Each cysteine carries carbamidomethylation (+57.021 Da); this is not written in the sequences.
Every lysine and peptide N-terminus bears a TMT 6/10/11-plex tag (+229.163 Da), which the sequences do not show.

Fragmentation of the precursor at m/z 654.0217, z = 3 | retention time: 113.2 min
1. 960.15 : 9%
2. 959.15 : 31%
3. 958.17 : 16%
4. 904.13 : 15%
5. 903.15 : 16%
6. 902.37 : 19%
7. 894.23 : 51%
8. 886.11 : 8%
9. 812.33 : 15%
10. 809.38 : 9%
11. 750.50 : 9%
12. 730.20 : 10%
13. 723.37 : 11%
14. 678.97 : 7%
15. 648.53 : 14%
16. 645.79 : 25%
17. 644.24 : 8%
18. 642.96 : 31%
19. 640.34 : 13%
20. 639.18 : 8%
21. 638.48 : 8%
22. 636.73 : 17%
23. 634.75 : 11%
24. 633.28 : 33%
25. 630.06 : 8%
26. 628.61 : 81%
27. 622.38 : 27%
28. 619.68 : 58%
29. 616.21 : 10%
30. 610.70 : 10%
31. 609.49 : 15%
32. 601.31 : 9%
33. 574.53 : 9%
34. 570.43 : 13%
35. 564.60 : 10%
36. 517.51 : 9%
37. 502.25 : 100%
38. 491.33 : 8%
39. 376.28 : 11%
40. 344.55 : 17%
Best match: NLLCLDVSENRLER [0.90]
Mods: only the fixed ones
Theoretical neutral mass: 1959.0410 Da
Error: +1.1 ppm
Intensity explained: 28%
Protein: Leucine-rich repeat-containing protein 1 (LRRC1, Q9BTT6)
Organism: Homo sapiens
Neutral mass: 1959.043 Da
Assignments: {"616.21": "y10++", "809.38": "y13++", "570.43": "b3", "730.20": "b4", "628.61": "b9-H2O++", "502.25": "y8++ or y12+++"}

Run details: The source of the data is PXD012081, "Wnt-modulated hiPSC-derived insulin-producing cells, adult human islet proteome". Species of origin: Homo sapiens. Sample details: run type: fraction series; material: hiPSC-derived pancreatic endocrine cells and adult pancreatic islets (mixed in TMT pool); extract: basic pH reversed-phase peptide fraction. Digestion was done with trypsin. Instrument: Orbitrap Fusion (fragmentation by CID). Fragment m/z values are accurate only to about 0.5.